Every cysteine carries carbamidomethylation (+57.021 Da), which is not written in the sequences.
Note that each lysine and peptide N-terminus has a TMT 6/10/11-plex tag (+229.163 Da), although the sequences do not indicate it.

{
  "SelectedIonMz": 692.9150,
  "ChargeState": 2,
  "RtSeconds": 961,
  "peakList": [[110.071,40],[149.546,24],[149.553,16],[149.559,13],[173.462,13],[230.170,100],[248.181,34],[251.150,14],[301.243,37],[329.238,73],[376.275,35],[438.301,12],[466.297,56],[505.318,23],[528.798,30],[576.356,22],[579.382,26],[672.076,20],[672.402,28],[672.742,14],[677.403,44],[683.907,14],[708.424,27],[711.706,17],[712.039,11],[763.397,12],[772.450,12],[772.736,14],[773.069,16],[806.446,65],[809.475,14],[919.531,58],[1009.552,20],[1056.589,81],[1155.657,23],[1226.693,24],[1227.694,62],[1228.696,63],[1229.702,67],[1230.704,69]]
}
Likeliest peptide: VHLETAEK
Probability correct: 99%
PTMs: only the fixed ones
Formula: C56[13C]8H107N13[15N]2O18
Error: +1.9 ppm
Share of listed intensity explained: 59%
Residues the ladder does not order: none
Annotated peaks: 376.275 is y1+ | 505.318 is y2+ | 576.356 is y3+ | 677.403 is y4+ | 806.446 is y5+ | 919.531 is y6+ | 1056.589 is y7+ | 528.798 is y7++ | 329.238 is b1+ | 466.297 is b2+ | 579.382 is b3+ | 708.424 is b4+ | 809.475 is b5+ | 1009.552 is b7+ | 301.243 is a1+ | 438.301 is a2+ | 683.907 is prec-H2O++ | 251.150 is internal HL | 110.071 is imm. H | 230.170 is tag ion

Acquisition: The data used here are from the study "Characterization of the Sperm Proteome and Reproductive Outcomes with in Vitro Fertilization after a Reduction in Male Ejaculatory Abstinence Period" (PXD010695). The sample derives from Homo sapiens. Sample details: material: sperm from semen; clinical group: normal. Protein cleavage by trypsin. Acquisition details: instrument Orbitrap Fusion, fragmentation HCD.